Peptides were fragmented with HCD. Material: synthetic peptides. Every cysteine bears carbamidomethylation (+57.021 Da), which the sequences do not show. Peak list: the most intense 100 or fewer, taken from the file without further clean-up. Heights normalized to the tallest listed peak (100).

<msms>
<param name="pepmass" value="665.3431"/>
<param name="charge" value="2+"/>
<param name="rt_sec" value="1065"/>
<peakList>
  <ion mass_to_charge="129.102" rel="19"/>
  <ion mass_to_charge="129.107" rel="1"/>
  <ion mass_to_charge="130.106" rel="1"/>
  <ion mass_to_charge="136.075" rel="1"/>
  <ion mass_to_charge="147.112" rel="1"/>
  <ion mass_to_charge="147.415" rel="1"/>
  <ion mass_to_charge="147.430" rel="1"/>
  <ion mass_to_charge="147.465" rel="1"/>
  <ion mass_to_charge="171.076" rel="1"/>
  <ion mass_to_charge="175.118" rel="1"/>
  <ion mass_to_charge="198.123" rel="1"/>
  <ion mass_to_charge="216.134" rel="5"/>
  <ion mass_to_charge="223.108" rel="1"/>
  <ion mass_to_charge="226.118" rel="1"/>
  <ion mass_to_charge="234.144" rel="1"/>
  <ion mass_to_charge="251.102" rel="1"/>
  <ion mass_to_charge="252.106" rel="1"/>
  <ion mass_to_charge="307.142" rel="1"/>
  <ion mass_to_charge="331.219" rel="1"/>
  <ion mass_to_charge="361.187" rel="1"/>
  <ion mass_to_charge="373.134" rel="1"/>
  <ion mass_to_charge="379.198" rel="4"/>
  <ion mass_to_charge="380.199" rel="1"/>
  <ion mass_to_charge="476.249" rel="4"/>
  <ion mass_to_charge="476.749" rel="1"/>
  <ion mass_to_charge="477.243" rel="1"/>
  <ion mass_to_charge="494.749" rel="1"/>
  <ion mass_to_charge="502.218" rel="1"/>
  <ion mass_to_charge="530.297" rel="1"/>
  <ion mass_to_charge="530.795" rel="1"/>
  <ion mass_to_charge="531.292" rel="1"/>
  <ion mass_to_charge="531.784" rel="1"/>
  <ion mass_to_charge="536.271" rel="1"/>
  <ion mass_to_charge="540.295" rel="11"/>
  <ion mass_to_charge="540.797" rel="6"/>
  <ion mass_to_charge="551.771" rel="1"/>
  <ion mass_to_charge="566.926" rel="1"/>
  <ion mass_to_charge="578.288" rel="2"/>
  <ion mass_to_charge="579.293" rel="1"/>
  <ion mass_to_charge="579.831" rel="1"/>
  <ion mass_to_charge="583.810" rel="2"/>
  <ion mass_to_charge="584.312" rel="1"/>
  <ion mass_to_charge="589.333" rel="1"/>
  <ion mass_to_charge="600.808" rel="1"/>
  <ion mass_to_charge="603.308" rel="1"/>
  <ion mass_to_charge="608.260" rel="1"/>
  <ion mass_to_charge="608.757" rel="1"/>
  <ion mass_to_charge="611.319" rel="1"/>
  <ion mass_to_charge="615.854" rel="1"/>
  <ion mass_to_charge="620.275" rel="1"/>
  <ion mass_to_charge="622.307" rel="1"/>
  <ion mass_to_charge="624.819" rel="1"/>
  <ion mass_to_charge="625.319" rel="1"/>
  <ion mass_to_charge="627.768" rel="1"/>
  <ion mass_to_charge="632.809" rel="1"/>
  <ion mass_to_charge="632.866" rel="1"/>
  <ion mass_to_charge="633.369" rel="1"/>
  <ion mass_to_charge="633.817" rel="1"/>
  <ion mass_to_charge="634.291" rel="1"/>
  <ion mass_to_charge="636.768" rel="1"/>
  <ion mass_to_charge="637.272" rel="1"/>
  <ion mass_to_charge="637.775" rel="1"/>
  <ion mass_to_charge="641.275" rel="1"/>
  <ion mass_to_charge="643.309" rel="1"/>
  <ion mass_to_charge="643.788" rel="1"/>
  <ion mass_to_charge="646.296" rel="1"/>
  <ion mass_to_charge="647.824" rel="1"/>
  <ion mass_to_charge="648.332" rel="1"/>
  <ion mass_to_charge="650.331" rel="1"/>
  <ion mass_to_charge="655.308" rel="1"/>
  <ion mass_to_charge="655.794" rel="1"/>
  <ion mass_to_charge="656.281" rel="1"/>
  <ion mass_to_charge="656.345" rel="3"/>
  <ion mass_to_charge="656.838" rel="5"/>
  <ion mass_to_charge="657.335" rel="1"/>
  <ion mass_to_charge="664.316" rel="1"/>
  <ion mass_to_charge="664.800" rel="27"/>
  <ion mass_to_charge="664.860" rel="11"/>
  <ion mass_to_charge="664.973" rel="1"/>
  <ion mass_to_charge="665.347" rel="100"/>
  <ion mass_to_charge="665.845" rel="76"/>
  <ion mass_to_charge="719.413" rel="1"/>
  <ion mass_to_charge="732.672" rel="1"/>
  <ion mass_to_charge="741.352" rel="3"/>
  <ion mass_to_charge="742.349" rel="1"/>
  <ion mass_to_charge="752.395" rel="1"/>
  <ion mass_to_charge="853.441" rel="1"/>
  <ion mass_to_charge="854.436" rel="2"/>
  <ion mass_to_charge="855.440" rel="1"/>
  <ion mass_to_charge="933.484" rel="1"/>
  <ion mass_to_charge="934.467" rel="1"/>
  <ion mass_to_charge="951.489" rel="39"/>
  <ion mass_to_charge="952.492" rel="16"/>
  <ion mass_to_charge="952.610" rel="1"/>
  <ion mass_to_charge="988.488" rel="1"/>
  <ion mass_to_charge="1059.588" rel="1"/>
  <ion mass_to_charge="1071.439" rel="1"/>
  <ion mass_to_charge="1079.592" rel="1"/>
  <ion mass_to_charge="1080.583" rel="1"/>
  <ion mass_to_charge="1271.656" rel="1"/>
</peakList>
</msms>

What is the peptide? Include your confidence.
YSKPLYTNTSR
P(correct): 99%

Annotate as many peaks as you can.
{"175.118": "y1", "477.243": "y4", "578.288": "y5", "741.352": "y6", "854.436": "y7", "951.489": "y8", "1079.592": "y9", "540.295": "y9++", "583.810": "y10++", "251.102": "b2", "379.198": "b3", "476.249": "b4", "589.333": "b5", "752.395": "b6", "853.441": "b7", "933.484": "y8-H2O", "934.467": "y8-NH3", "531.292": "y9-H2O++", "531.784": "y9-NH3++", "361.187": "b3-H2O", "223.108": "a2", "665.347": "precursor++", "198.123": "int SK-H2O", "216.134": "int SK", "136.075": "immonium Y", "252.106": "b2 isotope", "380.199": "b3 isotope", "540.797": "y9++ isotope", "579.293": "y5 isotope", "584.312": "y10++ isotope", "665.845": "precursor++ isotope", "742.349": "y6 isotope", "855.440": "y7 isotope", "952.492": "y8 isotope"}

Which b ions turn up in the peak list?
b2, b3, b4, b5, b6 and b7.

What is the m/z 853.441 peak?
The peak at m/z 853.441 belongs to b7, i.e. the first 7 residues (YSKPLYT), charge 1+.